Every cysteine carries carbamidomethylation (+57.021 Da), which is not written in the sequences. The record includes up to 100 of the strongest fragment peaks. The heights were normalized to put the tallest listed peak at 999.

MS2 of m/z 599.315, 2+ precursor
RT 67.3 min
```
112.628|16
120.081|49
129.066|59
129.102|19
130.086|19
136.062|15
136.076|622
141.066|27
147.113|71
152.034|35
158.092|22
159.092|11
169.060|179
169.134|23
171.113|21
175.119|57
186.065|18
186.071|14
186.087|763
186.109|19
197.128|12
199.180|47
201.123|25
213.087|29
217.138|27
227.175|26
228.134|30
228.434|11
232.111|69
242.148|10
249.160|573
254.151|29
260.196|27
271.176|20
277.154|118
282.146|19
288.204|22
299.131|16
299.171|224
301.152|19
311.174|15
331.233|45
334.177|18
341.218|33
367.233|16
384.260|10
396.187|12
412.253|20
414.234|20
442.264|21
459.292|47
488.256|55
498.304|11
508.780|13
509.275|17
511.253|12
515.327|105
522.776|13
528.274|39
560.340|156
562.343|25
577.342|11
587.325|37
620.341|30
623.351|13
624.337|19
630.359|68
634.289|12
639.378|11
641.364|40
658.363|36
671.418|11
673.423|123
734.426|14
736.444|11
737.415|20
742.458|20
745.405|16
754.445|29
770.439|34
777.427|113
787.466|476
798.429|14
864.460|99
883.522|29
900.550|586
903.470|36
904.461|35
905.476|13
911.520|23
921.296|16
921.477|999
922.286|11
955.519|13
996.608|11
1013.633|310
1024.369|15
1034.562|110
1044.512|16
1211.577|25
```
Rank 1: YLGSFDNIIR
Confidence: confident
Next best: n/a
PTMs: none
Molecular formula: C55H84N14O16
Bond coverage: 8 of 9
Source protein: 3-dehydrosphinganine reductase (Kdsr, A0A8I6AMK1)
Protein's organism: Rattus norvegicus
Stretches of unproven order: N7-I8
Ion assignments:
- y1, 175.12
- y2, 288.20
- y4, 515.33
- y5, 630.36
- y6, 777.43
- y7, 864.46
- y8, 921.48
- y9, 1034.56
- b2, 277.15
- b3, 334.18
- y1-NH3, 158.09
- y2-NH3, 271.18
- y3-NH3, 384.26
- y4-NH3, 498.30
- y8-H2O, 903.47
- y8-NH3, 904.46
- y9-H2O^2, 508.78
- y9-NH3^2, 509.28
- a2, 249.16
- int LG, 171.11
- int II-CO, 199.18
- int II, 227.18
- int NI, 228.13
- int NII, 341.22
- immonium F, 120.08
- immonium Y, 136.08

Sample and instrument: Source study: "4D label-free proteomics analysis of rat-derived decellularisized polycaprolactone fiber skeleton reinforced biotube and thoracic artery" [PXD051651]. The material is from Rattus norvegicus. Decellularized scaffolds trypsin-digested; peptides separated on EASY-nLC 1000 nano-UHPLC, NSI ionization, analysed label-free (4D) on Orbitrap Exploris 480. Recorded for this sample: material: decellularized polycaprolactone fiber reinforced biotube. Proteins were digested with trypsin. Peptide fragmentation: HCD.